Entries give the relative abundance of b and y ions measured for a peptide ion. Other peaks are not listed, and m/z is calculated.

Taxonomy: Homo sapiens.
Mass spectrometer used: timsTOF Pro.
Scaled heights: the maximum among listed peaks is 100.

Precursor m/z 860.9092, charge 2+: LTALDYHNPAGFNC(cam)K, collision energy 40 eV
#1 514.287,100% <b5>
#2 568.255,57% <y4>
#3 625.276,57% <y5>
#4 696.313,60% <y6>
#5 793.366,49% <y7>
#6 814.409,63% <b7>
#7 907.409,39% <y8>
#8 928.452,42% <b8>
#9 1044.468,7% <y9>
#10 1096.542,72% <b10>
#11 1153.564,44% <b11>
#12 1322.558,55% <y11>

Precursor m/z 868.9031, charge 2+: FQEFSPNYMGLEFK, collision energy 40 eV
#1 276.134,71% <b2>
#2 405.177,49% <b3>
#3 423.224,56% <y3>
#4 536.308,16% <y4>
#5 552.245,39% <b4>
#6 593.329,74% <y5>
#7 639.277,53% <b5>
#8 724.370,41% <y6>
#9 850.373,100% <b7>
#10 887.433,41% <y7>
#11 1001.476,36% <y8>
#12 1098.529,24% <y9>
#13 1185.561,49% <y10>
#14 1314.582,30% <b11>
#15 1332.629,39% <y11>
#16 1443.625,38% <b12>
#17 1461.672,46% <y12>

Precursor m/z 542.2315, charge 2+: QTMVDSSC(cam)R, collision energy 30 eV
#1 335.150,11% <y2>
#2 361.154,14% <b3>
#3 422.182,18% <y3>
#4 509.214,48% <y4>
#5 624.241,100% <y5>
#6 662.281,9% <b6>
#7 723.309,66% <y6>
#8 854.349,35% <y7>
#9 955.397,21% <y8>